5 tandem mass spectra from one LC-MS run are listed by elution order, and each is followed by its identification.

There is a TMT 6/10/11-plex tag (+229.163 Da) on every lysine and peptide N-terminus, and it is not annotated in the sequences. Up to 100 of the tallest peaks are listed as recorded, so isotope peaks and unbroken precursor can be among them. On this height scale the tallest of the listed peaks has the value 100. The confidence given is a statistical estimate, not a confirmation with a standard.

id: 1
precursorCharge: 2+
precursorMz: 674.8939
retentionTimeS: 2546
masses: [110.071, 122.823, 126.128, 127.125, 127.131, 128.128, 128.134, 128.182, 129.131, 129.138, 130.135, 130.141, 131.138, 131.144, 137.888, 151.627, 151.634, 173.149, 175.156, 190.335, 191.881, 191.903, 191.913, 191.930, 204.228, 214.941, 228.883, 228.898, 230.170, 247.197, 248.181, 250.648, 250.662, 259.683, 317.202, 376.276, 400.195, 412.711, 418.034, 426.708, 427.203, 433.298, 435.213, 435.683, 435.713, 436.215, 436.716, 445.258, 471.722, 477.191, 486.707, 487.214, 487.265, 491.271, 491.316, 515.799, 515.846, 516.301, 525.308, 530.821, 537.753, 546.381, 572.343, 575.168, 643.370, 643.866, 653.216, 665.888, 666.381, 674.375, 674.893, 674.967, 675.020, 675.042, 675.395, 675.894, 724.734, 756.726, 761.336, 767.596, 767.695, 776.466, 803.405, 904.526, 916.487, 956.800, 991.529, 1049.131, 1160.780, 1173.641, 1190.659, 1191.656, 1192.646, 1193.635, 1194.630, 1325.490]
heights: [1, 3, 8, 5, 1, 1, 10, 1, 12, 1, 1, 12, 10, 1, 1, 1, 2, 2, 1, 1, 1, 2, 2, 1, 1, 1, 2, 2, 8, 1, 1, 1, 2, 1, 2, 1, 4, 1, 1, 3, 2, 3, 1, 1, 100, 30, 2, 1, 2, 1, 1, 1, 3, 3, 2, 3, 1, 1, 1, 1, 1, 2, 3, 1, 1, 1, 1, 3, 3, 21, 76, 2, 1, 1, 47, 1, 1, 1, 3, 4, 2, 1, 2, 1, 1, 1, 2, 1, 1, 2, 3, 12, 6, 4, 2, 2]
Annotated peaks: y1 = 376.276, y2 = 433.298, y3 = 546.381, y5 = 776.466, y6 = 904.526, b1 = 317.202, b2 = 445.258, b5 = 803.405, b6 = 916.487, precursor-H2O++ = 665.888, precursor-NH3++ = 666.381, precursor++ = 674.893, whole tag = 230.170, reporter = 126.128, reporter = 127.125, reporter = 127.131, reporter = 128.128, reporter = 128.134, reporter = 129.131, reporter = 129.138, reporter = 130.135, reporter = 130.141, reporter = 131.138, reporter = 131.144
Peptide call: SQQTELGK
Estimated probability: 90%

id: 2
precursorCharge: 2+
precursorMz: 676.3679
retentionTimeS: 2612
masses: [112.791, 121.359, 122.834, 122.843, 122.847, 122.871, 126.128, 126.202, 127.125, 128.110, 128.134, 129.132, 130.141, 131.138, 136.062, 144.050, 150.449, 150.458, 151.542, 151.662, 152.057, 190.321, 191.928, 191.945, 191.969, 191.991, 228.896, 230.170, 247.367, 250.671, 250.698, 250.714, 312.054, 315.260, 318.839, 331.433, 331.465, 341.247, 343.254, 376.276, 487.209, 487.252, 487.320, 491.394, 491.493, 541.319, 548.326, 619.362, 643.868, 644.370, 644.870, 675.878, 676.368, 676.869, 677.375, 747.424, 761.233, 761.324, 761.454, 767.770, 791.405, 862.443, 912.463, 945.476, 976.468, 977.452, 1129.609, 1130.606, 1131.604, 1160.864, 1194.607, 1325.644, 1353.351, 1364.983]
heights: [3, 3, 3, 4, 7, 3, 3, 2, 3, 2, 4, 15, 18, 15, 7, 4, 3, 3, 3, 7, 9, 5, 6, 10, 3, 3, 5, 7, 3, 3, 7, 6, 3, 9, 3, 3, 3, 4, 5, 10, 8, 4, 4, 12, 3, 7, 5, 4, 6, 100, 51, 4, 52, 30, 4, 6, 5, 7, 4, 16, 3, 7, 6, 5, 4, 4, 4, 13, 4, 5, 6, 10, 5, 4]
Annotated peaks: y1 = 376.276, y3 = 548.326, y4 = 619.362, y5 = 747.424, y6 = 862.443, b1 = 343.254, b7 = 976.468, b3-CH4SO = 541.319, b7-CH4SO = 912.463, a1 = 315.260, precursor-CH4SO++ = 644.370, precursor++ = 676.368, whole tag = 230.170, reporter = 126.128, reporter = 127.125, reporter = 128.134, reporter = 129.132, reporter = 130.141, reporter = 131.138, precursor-CH4SO++ isotope = 644.870, precursor++ isotope = 676.869, precursor++ 2nd isotope = 677.375
Peptide call: IM(ox)DQAGDK
Estimated probability: 90%

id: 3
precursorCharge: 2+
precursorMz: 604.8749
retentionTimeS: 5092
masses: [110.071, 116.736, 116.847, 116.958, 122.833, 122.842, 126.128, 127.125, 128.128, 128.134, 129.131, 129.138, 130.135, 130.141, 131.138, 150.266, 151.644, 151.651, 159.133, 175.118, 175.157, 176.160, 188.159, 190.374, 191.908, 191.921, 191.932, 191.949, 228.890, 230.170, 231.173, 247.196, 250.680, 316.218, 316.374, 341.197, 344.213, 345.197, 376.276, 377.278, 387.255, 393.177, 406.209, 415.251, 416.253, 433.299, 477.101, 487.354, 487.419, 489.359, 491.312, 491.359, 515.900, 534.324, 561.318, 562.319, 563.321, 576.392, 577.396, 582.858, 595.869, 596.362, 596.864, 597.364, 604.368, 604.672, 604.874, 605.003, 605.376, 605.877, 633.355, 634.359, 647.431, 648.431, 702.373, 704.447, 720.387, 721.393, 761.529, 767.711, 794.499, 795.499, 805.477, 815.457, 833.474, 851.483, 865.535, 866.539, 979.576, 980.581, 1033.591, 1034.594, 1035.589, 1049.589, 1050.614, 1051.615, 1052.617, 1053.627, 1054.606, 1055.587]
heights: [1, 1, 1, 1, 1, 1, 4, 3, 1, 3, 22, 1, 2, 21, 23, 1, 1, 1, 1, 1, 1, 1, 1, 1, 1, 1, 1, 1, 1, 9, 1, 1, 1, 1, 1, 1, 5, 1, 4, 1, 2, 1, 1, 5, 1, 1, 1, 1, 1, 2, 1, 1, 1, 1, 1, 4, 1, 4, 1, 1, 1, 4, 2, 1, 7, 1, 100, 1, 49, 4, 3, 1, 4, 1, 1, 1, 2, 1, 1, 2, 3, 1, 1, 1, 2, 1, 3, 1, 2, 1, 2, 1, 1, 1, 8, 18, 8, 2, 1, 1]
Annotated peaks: y1 = 376.276, y2 = 489.359, y3 = 576.392, y4 = 647.431, y5 = 794.499, y6 = 865.535, b1 = 344.213, b2 = 415.251, b3 = 562.319, b4 = 633.355, b5 = 720.387, b6 = 833.474, b5-H2O = 702.373, b6-H2O = 815.457, a1 = 316.218, a2 = 387.255, a3 = 534.324, a6 = 805.477, precursor-H2O++ = 595.869, precursor-NH3++ = 596.362, precursor++ = 604.874, whole tag = 230.170, reporter = 126.128, reporter = 127.125, reporter = 128.128, reporter = 128.134, reporter = 129.131, reporter = 129.138, reporter = 130.135, reporter = 130.141, reporter = 131.138, whole tag isotope = 231.173, y1 isotope = 377.278, b2 isotope = 416.253, b3 isotope = 563.321, y3 isotope = 577.396, precursor-NH3++ isotope = 596.864, precursor-NH3++ 2nd isotope = 597.364, precursor++ isotope = 605.376, precursor++ 2nd isotope = 605.877, b4 isotope = 634.359, y4 isotope = 648.431, b5 isotope = 721.393, y5 isotope = 795.499, y6 isotope = 866.539
Peptide call: NAFASLK
Estimated probability: 99%

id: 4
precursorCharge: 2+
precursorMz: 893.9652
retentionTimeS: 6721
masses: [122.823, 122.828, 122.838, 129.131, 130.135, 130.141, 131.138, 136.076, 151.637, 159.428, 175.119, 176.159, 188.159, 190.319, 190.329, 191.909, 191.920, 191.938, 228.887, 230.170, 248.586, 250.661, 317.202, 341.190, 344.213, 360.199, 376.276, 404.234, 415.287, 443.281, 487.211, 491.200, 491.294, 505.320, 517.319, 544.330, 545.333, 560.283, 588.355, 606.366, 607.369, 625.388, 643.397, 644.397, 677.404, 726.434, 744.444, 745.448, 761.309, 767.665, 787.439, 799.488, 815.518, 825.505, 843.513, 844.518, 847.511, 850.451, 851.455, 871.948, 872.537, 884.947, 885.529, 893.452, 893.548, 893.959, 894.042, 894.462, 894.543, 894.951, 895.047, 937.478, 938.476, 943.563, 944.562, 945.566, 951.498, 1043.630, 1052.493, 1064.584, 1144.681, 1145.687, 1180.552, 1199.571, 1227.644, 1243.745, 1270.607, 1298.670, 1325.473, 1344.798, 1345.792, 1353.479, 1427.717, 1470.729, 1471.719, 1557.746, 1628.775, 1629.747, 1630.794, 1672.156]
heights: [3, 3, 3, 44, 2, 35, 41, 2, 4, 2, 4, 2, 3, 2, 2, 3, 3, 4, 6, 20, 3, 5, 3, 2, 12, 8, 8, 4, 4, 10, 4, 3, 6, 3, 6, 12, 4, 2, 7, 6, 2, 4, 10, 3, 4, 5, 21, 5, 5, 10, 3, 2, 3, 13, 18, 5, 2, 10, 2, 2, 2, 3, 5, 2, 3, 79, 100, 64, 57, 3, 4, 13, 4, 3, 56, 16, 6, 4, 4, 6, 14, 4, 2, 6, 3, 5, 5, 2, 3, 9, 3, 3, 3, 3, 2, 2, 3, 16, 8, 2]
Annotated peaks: y1 = 175.119, y3 = 360.199, y5 = 560.283, y8 = 937.478, y9 = 1052.493, y10 = 1199.571, y11 = 1270.607, y13 = 1470.729, b1 = 317.202, b2 = 404.234, b3 = 517.319, b4 = 588.355, b6 = 850.451, b7 = 951.498, b8 = 1064.584, b9 = 1227.644, b10 = 1298.670, b11 = 1427.717, precursor-H2O++ = 884.947, precursor++ = 893.959, immonium Y = 136.076, whole tag = 230.170, reporter = 129.131, reporter = 130.135, reporter = 130.141, reporter = 131.138, b6 isotope = 851.455, precursor++ isotope = 894.462, y8 isotope = 938.476
Peptide call: SSLAFDTLYAEGQR
Estimated probability: 99%
Looks chimeric with: NVTVTVPGLATEK/2 at m/z 894.04, with y1 = 376.276, b2 = 443.281, y2 = 505.320, b3 = 544.330, y3 = 606.366, b4 = 643.397, y4 = 677.404, b5 = 744.444, b6 = 843.513, y6 = 847.511, y7 = 944.562, y8 = 1043.630, y9 = 1144.681, y10 = 1243.745, y11 = 1344.798

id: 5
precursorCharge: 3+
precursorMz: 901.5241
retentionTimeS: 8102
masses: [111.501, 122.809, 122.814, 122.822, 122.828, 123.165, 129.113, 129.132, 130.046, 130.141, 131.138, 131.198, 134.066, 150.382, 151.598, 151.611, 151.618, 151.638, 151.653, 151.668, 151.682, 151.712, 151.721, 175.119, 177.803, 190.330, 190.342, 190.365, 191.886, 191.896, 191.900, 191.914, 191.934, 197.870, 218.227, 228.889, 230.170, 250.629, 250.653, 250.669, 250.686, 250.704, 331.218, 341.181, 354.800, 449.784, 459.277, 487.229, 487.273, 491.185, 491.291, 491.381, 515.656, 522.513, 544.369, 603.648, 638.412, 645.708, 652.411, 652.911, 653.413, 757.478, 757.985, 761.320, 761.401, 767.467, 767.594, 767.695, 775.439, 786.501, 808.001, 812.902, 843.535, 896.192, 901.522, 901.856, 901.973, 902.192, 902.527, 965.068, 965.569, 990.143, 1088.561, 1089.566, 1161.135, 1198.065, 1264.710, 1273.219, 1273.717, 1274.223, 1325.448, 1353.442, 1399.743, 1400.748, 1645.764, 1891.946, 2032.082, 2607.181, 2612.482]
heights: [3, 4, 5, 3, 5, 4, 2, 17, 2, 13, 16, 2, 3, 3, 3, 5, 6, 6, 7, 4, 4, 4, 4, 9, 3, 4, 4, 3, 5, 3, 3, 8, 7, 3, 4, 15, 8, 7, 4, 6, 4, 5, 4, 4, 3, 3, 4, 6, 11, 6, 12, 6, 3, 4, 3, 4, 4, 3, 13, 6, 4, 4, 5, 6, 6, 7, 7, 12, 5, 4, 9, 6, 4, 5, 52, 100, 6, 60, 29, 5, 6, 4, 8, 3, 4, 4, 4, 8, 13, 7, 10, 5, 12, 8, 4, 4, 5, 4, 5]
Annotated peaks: y1 = 175.119, y7 = 775.439, y10 = 1088.561, y13 = 1399.743, b1 = 331.218, b2 = 459.277, b7++ = 652.411, b9++ = 757.478, b10++ = 808.001, b19++ = 1264.710, a3 = 544.369, precursor+++ = 901.522, immonium R = 129.113, whole tag = 230.170, reporter = 129.132, reporter = 130.141, reporter = 131.138, b7++ isotope = 652.911, b7++ 2nd isotope = 653.413, b9++ isotope = 757.985, precursor+++ isotope = 901.856, precursor+++ 2nd isotope = 902.192, precursor+++ 3rd isotope = 902.527, y10 isotope = 1089.566, y13 isotope = 1400.748
Peptide call: TQIFQVKPLTPTDISTAIDR
Estimated probability: 90%

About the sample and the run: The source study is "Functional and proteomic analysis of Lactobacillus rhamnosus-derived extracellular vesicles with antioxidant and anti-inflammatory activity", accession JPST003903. Source species: Lacticaseibacillus rhamnosus. Experimental condition: strain: BS-Pro-8 (KCTC 15876BP); material: bacterial vesicles (extracellular vesicles and cell-derived vesicles, pooled); method: TMT 6-plex, nano-LC C18, Orbitrap Exploris 480; tmt channels: extracellular vesicles and cell-derived vesicles. The peptides come from proteins digested with trypsin. Peptides were fragmented with HCD.